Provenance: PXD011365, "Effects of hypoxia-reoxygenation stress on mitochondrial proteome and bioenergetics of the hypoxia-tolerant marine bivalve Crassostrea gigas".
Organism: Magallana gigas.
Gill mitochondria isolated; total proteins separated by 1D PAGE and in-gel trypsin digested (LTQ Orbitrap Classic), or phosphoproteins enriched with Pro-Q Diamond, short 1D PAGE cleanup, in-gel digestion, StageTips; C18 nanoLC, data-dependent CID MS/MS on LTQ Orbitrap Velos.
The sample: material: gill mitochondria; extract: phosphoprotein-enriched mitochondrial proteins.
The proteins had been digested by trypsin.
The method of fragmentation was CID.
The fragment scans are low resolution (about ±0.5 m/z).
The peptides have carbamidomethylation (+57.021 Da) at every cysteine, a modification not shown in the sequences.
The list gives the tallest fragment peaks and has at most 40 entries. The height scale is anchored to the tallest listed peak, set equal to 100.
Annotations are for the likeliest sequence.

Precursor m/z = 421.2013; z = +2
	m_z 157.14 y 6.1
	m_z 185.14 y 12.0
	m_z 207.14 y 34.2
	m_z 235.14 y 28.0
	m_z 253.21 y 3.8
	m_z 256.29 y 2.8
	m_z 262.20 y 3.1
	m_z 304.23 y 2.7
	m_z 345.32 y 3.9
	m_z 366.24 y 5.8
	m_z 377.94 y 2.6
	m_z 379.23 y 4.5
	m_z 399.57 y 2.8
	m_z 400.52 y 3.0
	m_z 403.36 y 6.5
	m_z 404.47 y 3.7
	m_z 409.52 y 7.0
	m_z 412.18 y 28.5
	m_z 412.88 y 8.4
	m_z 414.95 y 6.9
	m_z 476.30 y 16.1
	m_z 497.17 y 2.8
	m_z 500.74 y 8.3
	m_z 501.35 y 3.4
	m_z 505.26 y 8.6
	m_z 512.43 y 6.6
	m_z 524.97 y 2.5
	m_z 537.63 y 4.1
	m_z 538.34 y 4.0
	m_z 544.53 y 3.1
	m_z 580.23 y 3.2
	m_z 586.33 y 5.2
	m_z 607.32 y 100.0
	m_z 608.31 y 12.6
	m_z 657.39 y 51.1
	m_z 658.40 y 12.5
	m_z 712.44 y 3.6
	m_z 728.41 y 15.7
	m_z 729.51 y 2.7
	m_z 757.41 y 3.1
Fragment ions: a_2 = 207.14, b_2 = 235.14, y_5^2 = 304.23, y_3 = 345.32, b_3 = 366.24, p-18^2 = 412.18, y_4 = 476.30, b_4 = 497.17, b_5-18 = 580.23, y_5 = 607.32, y_5 M+1 = 608.31
Proposed peptide: SFMMTPK - fairly confident
Mods: none | Calculated mass: 840.3874 Da | Precursor error: +0.8 ppm | Backbone bonds with an ion: 3 of 6 | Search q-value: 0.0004 | Precursor neutral mass: 840.388 Da | Residues whose order the peaks leave open: S1-F2, T5-K7